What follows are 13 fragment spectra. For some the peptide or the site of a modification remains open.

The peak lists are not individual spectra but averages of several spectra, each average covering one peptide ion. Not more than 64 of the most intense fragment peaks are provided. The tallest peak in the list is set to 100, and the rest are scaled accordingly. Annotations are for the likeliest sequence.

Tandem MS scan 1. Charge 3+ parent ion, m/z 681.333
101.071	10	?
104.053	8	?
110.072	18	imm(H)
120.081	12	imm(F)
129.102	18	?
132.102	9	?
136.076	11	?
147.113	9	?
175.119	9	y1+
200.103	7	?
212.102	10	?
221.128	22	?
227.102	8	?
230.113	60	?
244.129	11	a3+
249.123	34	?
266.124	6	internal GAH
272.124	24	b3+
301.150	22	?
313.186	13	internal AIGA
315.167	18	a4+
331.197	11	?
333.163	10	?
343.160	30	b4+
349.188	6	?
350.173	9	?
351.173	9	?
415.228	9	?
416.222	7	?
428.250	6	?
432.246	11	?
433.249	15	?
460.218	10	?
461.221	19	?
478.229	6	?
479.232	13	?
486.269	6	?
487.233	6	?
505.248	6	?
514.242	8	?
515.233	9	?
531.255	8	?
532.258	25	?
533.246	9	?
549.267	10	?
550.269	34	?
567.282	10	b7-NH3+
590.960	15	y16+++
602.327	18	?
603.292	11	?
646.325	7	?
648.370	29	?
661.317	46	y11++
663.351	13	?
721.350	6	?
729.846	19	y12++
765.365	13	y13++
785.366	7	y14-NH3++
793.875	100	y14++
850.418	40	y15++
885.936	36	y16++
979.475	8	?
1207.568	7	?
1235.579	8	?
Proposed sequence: N[+0.9840]GVAIGAHPSFPDRENFGR
Assignment confidence: 0.90
Also possible: none found
Molecular formula: C89H132N28O28 | Monoisotopic mass: 2040.9766 Da

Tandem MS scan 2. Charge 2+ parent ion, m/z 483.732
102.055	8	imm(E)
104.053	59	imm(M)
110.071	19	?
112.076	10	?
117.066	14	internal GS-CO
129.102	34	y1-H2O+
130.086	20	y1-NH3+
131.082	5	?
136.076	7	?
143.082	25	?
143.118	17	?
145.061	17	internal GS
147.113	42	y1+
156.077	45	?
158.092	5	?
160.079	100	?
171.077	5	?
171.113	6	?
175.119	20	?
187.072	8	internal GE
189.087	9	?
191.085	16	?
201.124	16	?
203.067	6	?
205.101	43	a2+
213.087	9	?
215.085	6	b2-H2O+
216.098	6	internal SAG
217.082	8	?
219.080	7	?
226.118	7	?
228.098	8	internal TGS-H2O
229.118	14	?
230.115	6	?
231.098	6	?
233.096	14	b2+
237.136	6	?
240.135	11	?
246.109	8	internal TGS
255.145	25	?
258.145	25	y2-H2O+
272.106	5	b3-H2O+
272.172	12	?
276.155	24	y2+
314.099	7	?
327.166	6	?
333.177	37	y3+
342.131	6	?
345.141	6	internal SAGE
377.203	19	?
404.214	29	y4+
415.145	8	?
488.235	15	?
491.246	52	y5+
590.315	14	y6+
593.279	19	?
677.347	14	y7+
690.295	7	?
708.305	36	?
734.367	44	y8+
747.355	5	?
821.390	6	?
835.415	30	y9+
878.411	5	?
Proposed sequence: MTGSVSAGEK
Assignment confidence: 0.99
Also possible: none found
Molecular formula: C38H67N11O16S | Monoisotopic mass: 965.4488 Da

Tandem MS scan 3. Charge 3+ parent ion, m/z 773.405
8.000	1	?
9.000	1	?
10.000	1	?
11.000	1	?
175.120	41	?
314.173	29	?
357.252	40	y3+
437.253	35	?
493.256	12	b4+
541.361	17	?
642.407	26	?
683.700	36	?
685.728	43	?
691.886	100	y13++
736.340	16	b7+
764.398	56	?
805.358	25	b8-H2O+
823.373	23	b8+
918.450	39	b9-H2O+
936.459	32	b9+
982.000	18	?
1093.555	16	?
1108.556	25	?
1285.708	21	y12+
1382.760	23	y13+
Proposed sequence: NLQHGDASIPPATQSHGHLPIK
Assignment confidence: 0.90
Also possible: none found
Molecular formula: C101H160N32O31 | Monoisotopic mass: 2317.1927 Da

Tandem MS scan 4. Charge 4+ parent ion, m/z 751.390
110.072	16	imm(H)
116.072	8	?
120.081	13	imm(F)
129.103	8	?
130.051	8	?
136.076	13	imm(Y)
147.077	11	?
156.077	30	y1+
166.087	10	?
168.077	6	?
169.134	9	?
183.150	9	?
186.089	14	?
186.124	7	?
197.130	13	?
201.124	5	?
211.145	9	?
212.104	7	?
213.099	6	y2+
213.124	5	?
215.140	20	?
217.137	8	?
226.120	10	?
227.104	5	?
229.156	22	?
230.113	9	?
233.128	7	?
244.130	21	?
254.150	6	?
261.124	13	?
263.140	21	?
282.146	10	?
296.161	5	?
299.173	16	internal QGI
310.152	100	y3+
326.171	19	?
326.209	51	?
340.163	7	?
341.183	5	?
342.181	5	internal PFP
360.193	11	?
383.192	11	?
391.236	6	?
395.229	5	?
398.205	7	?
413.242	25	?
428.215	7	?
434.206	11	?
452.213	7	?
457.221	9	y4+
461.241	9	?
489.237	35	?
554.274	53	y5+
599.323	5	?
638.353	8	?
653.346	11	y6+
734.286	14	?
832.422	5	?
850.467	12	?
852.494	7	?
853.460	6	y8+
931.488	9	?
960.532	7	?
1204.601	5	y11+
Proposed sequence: NLFDLGGEQRLEKQGITSYSLVPFPGH
Assignment confidence: 0.90
Also possible: none found
Molecular formula: C136H208N36O41 | Monoisotopic mass: 3001.5298 Da

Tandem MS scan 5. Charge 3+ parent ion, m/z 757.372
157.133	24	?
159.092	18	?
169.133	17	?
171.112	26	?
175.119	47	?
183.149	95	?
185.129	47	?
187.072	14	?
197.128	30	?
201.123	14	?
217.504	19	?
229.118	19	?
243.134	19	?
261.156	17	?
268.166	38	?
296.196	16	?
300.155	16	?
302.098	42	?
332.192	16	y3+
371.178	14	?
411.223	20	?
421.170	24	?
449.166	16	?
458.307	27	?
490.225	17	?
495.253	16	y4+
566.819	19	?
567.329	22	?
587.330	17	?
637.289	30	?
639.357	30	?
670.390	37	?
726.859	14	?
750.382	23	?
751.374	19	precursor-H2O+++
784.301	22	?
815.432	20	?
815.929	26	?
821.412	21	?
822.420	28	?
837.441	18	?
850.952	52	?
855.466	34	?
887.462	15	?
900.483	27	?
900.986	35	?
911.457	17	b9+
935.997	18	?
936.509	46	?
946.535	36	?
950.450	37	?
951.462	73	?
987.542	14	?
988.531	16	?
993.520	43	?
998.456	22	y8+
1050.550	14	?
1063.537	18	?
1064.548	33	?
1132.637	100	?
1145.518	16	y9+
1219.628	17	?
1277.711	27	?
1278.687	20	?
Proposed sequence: NSEGIPLAEITFTLC[+57.0215]EYQGK
Assignment confidence: 0.90
Also possible: none found
Molecular formula: C100H156N24O34S | Monoisotopic mass: 2269.0936 Da

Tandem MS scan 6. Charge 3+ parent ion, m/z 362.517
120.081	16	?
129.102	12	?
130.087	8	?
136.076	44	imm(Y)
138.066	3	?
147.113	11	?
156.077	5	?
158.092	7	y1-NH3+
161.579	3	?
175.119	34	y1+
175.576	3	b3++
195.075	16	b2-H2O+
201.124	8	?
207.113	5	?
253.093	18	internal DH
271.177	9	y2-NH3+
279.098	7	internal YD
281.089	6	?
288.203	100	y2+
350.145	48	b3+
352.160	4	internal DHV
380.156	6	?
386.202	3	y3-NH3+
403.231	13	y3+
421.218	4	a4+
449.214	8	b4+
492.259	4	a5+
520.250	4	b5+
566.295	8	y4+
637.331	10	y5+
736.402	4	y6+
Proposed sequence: PDHVAYDIR
Assignment confidence: 0.99
Also possible: none found
Molecular formula: C48H72N14O15 | Monoisotopic mass: 1084.5302 Da

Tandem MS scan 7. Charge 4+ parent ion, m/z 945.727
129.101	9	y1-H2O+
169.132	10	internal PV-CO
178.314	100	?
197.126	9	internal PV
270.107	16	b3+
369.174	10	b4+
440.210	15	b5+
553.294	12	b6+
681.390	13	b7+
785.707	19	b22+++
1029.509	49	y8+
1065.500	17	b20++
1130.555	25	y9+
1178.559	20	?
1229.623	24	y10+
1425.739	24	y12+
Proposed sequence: PGDVALKPAPEGATMHWYHAPQPVVTPEEEELRK
Assignment confidence: 0.90
Also possible: none found
Molecular formula: C170H259N45O51S | Monoisotopic mass: 3778.8777 Da

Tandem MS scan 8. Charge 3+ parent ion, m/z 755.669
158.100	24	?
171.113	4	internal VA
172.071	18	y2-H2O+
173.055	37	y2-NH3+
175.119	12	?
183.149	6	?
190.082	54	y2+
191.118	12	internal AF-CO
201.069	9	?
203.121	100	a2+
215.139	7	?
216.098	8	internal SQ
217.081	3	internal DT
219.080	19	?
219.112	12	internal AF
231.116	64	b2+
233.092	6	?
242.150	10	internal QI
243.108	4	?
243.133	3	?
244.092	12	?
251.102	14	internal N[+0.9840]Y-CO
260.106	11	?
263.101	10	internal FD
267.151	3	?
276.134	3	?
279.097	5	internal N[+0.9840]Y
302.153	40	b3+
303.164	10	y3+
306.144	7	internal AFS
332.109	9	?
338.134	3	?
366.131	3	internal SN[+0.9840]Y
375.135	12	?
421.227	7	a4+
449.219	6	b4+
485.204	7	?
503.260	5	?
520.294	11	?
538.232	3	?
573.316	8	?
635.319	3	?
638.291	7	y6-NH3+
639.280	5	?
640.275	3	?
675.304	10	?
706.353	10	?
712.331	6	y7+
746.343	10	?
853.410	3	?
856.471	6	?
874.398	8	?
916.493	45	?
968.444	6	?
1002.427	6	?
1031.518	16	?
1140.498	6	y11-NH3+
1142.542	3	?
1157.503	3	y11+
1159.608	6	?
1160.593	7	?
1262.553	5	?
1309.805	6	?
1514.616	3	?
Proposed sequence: MVAFSN[+0.9840]YFFDTTQGHSQING
Assignment confidence: 0.90
Also possible: none found
Molecular formula: C101H141N25O33S | Monoisotopic mass: 2263.9844 Da

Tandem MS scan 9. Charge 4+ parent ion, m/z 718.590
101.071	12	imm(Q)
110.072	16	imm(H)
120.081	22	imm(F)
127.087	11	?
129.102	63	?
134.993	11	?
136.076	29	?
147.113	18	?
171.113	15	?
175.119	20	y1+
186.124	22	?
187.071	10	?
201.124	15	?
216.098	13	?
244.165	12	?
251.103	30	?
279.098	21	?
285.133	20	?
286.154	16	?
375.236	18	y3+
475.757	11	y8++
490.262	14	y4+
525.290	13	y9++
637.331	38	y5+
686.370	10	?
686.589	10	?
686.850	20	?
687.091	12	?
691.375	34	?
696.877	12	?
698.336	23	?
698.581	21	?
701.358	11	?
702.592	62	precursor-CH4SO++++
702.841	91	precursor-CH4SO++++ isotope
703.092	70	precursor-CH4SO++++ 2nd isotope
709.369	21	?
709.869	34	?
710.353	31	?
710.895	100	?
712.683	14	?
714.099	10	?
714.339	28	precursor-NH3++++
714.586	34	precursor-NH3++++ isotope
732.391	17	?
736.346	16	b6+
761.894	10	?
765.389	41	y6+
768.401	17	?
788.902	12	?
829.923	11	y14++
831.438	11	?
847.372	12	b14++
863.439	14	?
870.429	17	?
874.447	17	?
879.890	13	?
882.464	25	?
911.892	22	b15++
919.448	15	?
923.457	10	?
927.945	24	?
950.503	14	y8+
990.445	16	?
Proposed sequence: M[+15.9949]RFGIDM[+15.9949]NTDHTLEEVGKQFDVTR
Assignment confidence: 0.90
Also possible: none found
Molecular formula: C121H191N35O42S2 | Monoisotopic mass: 2870.3327 Da

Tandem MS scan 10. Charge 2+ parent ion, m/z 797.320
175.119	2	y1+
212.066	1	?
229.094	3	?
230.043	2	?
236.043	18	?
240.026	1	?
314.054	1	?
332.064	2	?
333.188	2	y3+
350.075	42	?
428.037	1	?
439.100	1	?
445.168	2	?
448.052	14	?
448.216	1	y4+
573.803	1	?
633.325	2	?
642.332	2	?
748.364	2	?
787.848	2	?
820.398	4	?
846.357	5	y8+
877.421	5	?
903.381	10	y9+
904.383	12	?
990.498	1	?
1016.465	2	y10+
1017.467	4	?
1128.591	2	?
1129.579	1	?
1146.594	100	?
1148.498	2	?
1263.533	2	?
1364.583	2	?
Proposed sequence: N[+0.9840]N[+0.9840]TDMLGPGEDDTGR
Assignment confidence: 0.90
Also possible: none found
Molecular formula: C61H96N18O30S | Monoisotopic mass: 1592.6260 Da

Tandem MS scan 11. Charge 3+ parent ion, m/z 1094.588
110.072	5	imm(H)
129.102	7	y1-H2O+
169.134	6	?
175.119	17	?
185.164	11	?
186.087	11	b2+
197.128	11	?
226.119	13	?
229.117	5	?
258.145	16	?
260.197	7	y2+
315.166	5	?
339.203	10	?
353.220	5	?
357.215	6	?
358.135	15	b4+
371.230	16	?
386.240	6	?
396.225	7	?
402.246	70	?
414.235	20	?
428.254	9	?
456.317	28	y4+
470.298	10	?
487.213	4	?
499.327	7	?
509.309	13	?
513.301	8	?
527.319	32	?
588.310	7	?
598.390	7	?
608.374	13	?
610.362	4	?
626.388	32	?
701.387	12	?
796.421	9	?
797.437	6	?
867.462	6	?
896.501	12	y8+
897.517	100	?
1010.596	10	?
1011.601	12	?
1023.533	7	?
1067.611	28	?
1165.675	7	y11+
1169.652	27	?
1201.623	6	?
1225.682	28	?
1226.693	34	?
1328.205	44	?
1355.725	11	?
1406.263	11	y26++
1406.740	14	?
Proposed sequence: NADGLGMLVAQAAHAFLLWHGVLPDVEPVIK
Assignment confidence: 0.60
Also possible: none found

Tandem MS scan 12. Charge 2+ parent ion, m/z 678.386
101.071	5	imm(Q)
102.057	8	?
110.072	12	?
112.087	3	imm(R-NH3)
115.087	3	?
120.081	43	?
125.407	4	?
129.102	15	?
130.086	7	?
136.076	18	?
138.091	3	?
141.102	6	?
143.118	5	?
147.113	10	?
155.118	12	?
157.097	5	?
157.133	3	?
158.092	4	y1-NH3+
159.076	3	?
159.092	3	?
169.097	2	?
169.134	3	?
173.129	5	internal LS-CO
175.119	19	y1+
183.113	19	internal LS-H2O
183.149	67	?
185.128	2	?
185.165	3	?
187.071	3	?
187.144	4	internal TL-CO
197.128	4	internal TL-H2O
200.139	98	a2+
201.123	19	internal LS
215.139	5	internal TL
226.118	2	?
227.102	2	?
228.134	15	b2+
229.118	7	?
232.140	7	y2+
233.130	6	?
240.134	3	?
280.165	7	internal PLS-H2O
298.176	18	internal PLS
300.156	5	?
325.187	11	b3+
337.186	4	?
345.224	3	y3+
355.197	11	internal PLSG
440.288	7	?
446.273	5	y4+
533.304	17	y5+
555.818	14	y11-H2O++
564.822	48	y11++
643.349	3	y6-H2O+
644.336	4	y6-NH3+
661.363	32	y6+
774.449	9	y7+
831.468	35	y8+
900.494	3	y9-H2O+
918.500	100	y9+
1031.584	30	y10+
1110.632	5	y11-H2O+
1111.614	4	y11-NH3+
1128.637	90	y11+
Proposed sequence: NLPLSGIQSTLGR
Assignment confidence: 0.99
Also possible: none found
Molecular formula: C58H102N18O19 | Monoisotopic mass: 1354.7569 Da

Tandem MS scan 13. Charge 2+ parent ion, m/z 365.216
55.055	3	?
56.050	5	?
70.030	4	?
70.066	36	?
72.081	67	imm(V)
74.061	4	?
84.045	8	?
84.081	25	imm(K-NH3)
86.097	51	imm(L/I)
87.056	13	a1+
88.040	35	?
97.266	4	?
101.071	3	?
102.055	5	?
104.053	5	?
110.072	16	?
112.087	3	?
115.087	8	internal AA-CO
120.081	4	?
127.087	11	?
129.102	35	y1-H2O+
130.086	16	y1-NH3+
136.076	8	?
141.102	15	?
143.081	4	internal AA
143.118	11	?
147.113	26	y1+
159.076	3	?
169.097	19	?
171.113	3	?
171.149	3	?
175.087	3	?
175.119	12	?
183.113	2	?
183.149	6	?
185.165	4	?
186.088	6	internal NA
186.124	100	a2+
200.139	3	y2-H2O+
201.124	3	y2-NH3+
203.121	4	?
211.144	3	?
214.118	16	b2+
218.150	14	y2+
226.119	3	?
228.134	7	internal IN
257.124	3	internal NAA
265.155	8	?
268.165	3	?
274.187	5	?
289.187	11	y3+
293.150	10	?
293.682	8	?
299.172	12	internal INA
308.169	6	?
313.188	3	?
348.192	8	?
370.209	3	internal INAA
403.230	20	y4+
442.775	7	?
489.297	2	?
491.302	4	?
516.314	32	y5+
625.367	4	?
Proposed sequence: NVINAAK
Assignment confidence: 0.99
Also possible: none found
Molecular formula: C31H56N10O10 | Monoisotopic mass: 728.4181 Da

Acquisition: Species sampled: Escherichia coli. Fragmentation method: HCD.